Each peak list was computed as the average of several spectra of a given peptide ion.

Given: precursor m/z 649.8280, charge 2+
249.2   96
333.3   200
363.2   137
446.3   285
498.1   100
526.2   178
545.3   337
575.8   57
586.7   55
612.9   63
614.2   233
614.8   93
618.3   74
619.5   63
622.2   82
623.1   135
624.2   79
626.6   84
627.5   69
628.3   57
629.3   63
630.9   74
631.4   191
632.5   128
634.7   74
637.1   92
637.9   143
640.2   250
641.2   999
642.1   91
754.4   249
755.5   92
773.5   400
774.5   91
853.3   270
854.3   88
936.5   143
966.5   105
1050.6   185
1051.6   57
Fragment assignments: 333.3 -> y3; 446.3 -> y4; 545.3 -> y5; 773.5 -> y7; 936.5 -> y8; 1050.6 -> y9; 249.2 -> b2; 363.2 -> b3; 526.2 -> b4; 754.4 -> b6; 853.3 -> b7; 966.5 -> b8; 774.5 -> y7 iso1; 854.3 -> b7 iso1; 1051.6 -> y9 iso1
Potential peptides:
1. E[-18.0106]HNYDIVLGTR | 99%
PTMs: cyclisation to pyroglutamate on E1; Molecular formula: C57H87N17O18; Theoretical neutral mass: 1297.6415 Da; Explained intensity: 45%; Residues whose order the peaks leave open: E1-H2, D5-I6, G9-R11

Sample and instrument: The sample derives from Schizosaccharomyces pombe. Peptide fragmentation: CID. Fragment m/z values are accurate only to about 0.5.